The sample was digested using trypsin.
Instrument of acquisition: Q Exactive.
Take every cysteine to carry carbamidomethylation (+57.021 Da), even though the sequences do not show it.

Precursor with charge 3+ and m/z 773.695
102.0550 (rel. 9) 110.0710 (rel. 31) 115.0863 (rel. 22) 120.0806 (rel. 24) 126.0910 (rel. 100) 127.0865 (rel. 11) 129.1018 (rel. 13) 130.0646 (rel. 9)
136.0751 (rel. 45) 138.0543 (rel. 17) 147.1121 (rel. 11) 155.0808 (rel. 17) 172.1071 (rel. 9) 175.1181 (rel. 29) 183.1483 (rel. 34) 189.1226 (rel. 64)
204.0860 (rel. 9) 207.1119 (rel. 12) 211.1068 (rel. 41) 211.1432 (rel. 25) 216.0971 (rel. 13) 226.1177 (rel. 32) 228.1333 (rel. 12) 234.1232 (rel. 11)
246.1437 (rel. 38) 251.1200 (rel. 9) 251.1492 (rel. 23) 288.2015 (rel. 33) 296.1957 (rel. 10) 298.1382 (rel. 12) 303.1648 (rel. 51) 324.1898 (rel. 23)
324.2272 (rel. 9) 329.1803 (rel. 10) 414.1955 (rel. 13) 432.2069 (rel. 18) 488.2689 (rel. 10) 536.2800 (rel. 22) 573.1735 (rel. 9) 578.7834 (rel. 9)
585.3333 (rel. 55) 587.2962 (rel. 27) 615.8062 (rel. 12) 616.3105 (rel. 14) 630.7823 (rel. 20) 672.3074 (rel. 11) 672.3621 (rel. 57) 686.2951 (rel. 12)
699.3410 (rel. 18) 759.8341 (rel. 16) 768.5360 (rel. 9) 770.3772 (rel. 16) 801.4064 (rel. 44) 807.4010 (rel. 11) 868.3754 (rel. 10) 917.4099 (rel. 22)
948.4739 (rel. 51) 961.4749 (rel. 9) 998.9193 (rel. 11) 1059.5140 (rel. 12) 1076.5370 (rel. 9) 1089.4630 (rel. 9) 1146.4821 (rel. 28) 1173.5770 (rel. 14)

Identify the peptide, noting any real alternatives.
  IHEGVYAM[Oxidation]N[Deamidated]GGPQFESPAELR | 95%

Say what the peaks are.
E immonium = 102.0550, H immonium = 110.0710, F immonium = 120.0806, internal-GP-CO = 127.0865, Y immonium = 136.0751, internal-GP = 155.0808, y1 = 175.1181, internal-PQ = 226.1177, b2 = 251.1492, y2 = 288.2015, internal-PAE = 298.1382, b5 = 536.2800, y10-NH3++ = 578.7834, y5 = 585.3333, y10++ = 587.2962, y11++ = 615.8062, y11++ isotope = 616.3105, y6 = 672.3621, b13++ = 686.2951, b6 = 699.3410, b14++ = 759.8341, b7 = 770.3772, y7 = 801.4064, b8 = 917.4099, y8 = 948.4739, y9-NH3 = 1059.5140, y9 = 1076.5370, b10 = 1089.4630, b11 = 1146.4821, y10 = 1173.5770